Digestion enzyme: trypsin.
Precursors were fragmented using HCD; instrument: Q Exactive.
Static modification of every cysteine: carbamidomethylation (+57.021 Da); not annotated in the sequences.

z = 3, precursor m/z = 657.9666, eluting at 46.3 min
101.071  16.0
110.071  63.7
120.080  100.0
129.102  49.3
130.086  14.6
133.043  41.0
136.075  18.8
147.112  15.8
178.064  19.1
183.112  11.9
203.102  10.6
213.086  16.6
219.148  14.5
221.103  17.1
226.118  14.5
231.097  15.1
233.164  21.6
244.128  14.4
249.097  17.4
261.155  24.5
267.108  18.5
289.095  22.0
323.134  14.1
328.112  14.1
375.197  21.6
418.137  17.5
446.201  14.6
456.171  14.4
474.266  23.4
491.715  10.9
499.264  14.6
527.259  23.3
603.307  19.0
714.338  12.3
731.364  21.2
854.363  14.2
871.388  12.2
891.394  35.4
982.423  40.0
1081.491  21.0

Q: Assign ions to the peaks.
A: 101.07 (immonium Q); 110.07 (immonium H); 120.08 (immonium F); 129.10 (y1-18); 130.09 (y1-17); 133.04 (immonium C(cam)); 147.11 (y1); 213.09 (internal PD); 233.16 (a2); 244.13 (y2-17); 249.10 (internal EH-18); 261.16 (b2); 267.11 (internal EH); 289.10 (internal CQ); 328.11 (internal PDD); 375.20 (y3); 418.14 (internal CQE); 446.20 (y7^2+); 456.17 (internal PDDQ); 474.27 (y4); 491.72 (b8^2+); 499.26 (a4); 527.26 (b4); 603.31 (y5); 714.34 (y6-17); 731.36 (y6); 854.36 (b7); 891.39 (y7); 982.42 (b8); 1081.49 (b9)

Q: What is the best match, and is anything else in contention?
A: FLEHPDDQVCQEVNNK
P(correct): 0.99

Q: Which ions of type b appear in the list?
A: b2, b4, b7, b8 and b9.